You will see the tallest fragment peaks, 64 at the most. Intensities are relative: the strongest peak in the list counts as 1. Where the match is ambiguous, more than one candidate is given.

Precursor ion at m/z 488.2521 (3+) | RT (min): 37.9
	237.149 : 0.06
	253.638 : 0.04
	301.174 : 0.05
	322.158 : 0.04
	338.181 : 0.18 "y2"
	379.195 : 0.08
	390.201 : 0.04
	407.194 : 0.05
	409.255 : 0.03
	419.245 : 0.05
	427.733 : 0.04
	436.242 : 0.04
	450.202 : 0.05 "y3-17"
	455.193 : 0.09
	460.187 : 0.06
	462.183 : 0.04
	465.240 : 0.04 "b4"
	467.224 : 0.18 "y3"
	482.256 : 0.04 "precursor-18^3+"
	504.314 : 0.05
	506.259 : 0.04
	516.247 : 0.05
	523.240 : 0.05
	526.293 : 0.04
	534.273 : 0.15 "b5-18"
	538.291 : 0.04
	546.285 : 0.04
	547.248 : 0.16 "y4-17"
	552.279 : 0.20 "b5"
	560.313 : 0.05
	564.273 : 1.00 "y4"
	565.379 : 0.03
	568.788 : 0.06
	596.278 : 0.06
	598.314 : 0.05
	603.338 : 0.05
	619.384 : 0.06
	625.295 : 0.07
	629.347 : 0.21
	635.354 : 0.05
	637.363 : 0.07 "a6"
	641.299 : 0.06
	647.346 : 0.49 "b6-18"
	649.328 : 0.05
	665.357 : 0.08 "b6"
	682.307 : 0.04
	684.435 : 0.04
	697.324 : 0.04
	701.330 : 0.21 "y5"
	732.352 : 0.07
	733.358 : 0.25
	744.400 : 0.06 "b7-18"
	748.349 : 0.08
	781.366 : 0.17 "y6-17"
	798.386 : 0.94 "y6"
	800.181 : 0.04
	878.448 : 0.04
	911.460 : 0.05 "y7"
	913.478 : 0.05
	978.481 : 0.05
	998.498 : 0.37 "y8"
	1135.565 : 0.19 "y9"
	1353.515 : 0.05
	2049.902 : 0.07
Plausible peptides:
- EVVHSIPHPEYR 0.99
Mods: none | Molecular formula: C66H99N19O19 | Error: -1.4 ppm | Intensity explained: 64% | Bond coverage: 8 of 11 | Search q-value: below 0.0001 | From protein: Kallikrein-13 (KLK13, Q9UKR3) | Protein positions: 102-113 | Observed mass: 1461.734 Da

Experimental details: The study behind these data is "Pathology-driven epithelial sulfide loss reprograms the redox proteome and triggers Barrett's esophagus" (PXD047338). Sample from Homo sapiens. Conditions of this sample: material: esophageal biopsy. Proteins were cut into peptides with trypsin. The experiment used timsTOF Pro 2 as its mass spectrometer.